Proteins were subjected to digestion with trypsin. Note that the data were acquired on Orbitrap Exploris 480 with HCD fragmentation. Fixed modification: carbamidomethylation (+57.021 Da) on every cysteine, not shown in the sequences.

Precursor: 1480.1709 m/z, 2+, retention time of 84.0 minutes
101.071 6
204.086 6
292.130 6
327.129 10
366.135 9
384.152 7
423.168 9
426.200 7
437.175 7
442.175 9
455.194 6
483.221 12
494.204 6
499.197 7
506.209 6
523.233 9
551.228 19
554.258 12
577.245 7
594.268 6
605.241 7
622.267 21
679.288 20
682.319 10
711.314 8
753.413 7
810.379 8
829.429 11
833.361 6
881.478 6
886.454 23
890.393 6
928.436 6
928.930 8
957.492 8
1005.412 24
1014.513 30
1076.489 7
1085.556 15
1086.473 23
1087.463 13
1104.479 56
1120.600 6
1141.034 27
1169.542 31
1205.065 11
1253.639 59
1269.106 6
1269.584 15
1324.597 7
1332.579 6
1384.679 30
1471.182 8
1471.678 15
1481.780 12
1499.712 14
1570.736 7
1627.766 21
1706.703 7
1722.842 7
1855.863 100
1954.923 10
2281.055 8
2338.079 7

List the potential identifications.
MYQGAAGPGGDVPMGADMPAAGAGPKIEEVD, probability 0.99

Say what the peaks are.
829.43: y7, 886.45: y8, 957.49: y9, 1014.51: y10, 1085.56: y11, 1253.64: y13, 1384.68: y14, 1499.71: y15, 1570.74: y16, 1627.77: y17, 1855.86: y19, 928.44: y19^2, 1954.92: y20, 2281.06: y24, 1141.03: y24^2, 2338.08: y25, 1169.54: y25^2, 1205.07: y26^2, 423.17: b3, 551.23: b5, 622.27: b6, 679.29: b7, 833.36: b9, 890.39: b10, 1005.41: b11, 1104.48: b12, 1332.58: b14, 1706.70: b18, 1324.60: y29-NH3^2, 605.24: b6-NH3, 1086.47: b12-H2O, 1087.46: b12-NH3, 523.23: a5, 594.27: a6, 1076.49: a12, 1471.18: precursor-H2O^2, 292.13: internal YQ, 327.13: internal PGGD, 426.20: internal PGGDV, 101.07: immonium Q, 928.93: y19^2 iso1, 1471.68: precursor-H2O^2 iso1